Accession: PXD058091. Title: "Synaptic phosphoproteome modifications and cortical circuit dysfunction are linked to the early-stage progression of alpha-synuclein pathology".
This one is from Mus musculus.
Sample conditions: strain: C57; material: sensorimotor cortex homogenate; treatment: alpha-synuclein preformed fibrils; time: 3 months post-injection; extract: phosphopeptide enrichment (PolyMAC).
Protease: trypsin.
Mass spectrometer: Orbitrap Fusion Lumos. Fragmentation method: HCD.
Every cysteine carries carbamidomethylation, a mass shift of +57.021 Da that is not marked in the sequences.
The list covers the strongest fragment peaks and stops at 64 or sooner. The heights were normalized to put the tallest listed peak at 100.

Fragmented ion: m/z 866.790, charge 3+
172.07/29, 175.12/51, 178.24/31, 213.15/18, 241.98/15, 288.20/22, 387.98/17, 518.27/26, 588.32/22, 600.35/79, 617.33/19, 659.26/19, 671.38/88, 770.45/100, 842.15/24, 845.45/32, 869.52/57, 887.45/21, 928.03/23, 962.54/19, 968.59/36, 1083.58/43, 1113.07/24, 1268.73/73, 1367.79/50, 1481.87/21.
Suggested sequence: GNSDELQCTLLVGKDVVVAPSQLR (prob. 90%)
Elemental formula: C110H188N32O38S | Calculated mass: 2597.3483 Da | Intensity explained: 63% | Backbone bonds with an ion: 11 of 23 | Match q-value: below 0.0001 | From protein: RIMS-binding protein 2 (Rimbp2, Q80U40) | Residues: 389-412 | Precursor neutral mass: 2597.348 Da | Residues whose order the peaks leave open: G1-N2, S3-Q7, C8-L11, G13-D15, P20-Q22
Ion assignments:
* 175.12 = y(1)
* 288.20 = y(2)
* 600.35 = y(5)
* 671.38 = y(6)
* 770.45 = y(7)
* 869.52 = y(8)
* 968.59 = y(9)
* 1268.73 = y(12)
* 1367.79 = y(13)
* 928.03 = y(17)²⁺
* 172.07 = b(2)